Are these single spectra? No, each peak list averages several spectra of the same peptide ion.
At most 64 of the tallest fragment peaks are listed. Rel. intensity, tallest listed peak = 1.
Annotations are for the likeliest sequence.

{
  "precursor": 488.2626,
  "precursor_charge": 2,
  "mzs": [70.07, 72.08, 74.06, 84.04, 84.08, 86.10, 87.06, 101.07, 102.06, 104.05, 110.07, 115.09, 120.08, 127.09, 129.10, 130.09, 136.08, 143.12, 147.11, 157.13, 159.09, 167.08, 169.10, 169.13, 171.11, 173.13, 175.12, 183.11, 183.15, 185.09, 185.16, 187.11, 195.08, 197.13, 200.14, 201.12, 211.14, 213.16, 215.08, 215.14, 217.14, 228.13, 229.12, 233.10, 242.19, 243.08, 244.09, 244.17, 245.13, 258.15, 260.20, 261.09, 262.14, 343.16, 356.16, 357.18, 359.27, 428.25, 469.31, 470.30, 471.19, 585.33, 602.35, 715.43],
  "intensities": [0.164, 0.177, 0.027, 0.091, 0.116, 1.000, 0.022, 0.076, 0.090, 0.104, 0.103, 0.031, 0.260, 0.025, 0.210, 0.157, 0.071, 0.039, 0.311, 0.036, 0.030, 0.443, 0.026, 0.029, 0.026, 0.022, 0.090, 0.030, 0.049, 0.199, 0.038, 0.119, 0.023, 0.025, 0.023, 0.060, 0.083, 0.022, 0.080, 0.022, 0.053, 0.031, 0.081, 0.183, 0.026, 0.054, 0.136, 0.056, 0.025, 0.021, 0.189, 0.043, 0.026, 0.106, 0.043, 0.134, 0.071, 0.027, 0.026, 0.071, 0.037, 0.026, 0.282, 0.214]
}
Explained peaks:
m/z 147.11: y1
m/z 260.20: y2
m/z 359.27: y3
m/z 244.17: y4++
m/z 602.35: y5
m/z 715.43: y6
m/z 261.09: b2
m/z 129.10: y1-H2O
m/z 130.09: y1-NH3
m/z 242.19: y2-H2O
m/z 469.31: y4-H2O
m/z 470.30: y4-NH3
m/z 585.33: y5-NH3
m/z 243.08: b2-H2O
m/z 356.16: b3-H2O
m/z 471.19: b4-H2O
m/z 102.06: a1
m/z 233.10: a2
m/z 185.16: VL-CO internal
m/z 200.14: QV-CO internal
m/z 201.12: LD-CO internal
m/z 213.16: VL internal
m/z 217.14: ML-CO internal
m/z 228.13: QV internal
m/z 229.12: LD internal
m/z 244.09: DQ internal
m/z 245.13: ML internal
m/z 343.16: DQV internal
m/z 357.18: LDQ internal
m/z 72.08: immonium V
m/z 84.04: immonium E-H2O
m/z 84.08: immonium K-NH3
m/z 86.10: immonium L/I
m/z 101.07: immonium Q
m/z 104.05: immonium M
Sequence: EMLDQVLK
Reliability: firm
Bonds covered: 6 of 7

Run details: Sample species: Escherichia coli. Fragmentation technique: HCD.